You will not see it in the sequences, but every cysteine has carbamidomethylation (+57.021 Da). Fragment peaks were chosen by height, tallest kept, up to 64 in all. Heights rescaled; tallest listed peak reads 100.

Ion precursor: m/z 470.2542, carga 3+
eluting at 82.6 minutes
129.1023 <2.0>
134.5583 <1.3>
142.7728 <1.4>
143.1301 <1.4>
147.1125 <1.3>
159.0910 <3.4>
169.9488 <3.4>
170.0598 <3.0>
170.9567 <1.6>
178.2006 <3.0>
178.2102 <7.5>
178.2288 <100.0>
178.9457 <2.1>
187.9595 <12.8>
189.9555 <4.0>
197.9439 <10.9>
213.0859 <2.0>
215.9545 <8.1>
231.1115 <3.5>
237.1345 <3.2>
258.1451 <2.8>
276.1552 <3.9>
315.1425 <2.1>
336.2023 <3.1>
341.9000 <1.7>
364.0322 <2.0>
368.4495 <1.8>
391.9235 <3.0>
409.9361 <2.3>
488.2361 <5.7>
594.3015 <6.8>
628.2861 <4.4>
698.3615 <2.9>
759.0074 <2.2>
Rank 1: EFVVHVPLPDEK, 90%
Modifications: none
Chemical formula: C66H101N15O19
Observed mass: 1407.741 Da
Labelled peaks:
129.1023 <2.0> (y1-H2O)
134.5583 <1.3> (n/a)
142.7728 <1.4> (n/a)
143.1301 <1.4> (n/a)
147.1125 <1.3> (y1)
159.0910 <3.4> (n/a)
169.9488 <3.4> (n/a)
170.0598 <3.0> (n/a)
170.9567 <1.6> (n/a)
178.2006 <3.0> (n/a)
178.2102 <7.5> (n/a)
178.2288 <100.0> (n/a)
178.9457 <2.1> (n/a)
187.9595 <12.8> (n/a)
189.9555 <4.0> (n/a)
197.9439 <10.9> (n/a)
213.0859 <2.0> (n/a)
215.9545 <8.1> (n/a)
231.1115 <3.5> (n/a)
237.1345 <3.2> (n/a)
258.1451 <2.8> (y2-H2O)
276.1552 <3.9> (y2)
315.1425 <2.1> (n/a)
336.2023 <3.1> (n/a)
341.9000 <1.7> (n/a)
364.0322 <2.0> (n/a)
368.4495 <1.8> (n/a)
391.9235 <3.0> (n/a)
409.9361 <2.3> (n/a)
488.2361 <5.7> (y4)
594.3015 <6.8> (b5-H2O)
628.2861 <4.4> (n/a)
698.3615 <2.9> (y6)
759.0074 <2.2> (n/a)

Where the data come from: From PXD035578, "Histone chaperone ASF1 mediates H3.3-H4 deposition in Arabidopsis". The biological source of the sample is Arabidopsis thaliana. Recorded for this sample: strain: Col-0; method: IP-MS, 140 min gradient, Orbitrap. Proteins were proteolysed with trypsin. Fragmented by HCD.